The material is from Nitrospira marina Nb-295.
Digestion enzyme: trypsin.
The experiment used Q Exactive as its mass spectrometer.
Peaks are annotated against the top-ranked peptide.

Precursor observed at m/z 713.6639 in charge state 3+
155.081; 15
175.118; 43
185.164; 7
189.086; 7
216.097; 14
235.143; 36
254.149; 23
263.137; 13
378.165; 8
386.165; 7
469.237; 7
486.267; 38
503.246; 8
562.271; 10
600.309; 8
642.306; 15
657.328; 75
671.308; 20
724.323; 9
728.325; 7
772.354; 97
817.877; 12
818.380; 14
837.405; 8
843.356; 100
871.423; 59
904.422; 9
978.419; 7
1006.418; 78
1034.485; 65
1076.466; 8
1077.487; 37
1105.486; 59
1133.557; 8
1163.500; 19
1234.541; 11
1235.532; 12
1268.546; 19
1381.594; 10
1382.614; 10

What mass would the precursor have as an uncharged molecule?
2137.970 Da, which is the difference m/z − 1.00728 multiplied by 3.

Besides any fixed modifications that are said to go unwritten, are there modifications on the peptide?
No modification to report.

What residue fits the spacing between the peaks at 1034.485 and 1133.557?
With a residue mass of 99.068, valine (V) matches the gap of 99.072.

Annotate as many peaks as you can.
175.118 [y1 +R]; 486.267 [y4 +PVD]; 600.309 [y5 +N]; 657.328 [y6 +G]; 772.354 [y7 +D]; 871.423 [y8 +V]; 1034.485 [y9 +Y]; 1133.557 [y10 +V]; 671.308 [b6]; 728.325 [b7 +G]; 843.356 [b8 +D]; 1006.418 [b9 +Y]; 1105.486 [b10 +V]; 1268.546 [b11 +Y]; 469.237 [y4-NH3]; 378.165 [y7-NH3++]; 978.419 [a9]; 1077.487 [a10]; 235.143 [internal YV-CO]; 263.137 [internal YV]; 386.165 [internal VDGN]

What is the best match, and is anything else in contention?
DRGINDGDYVYVDGNPVDR (confidence 0.99)

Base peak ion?
The ion observed at m/z 843.356 is b8. It represents the first 8 residues (DRGINDGD), charge 1+.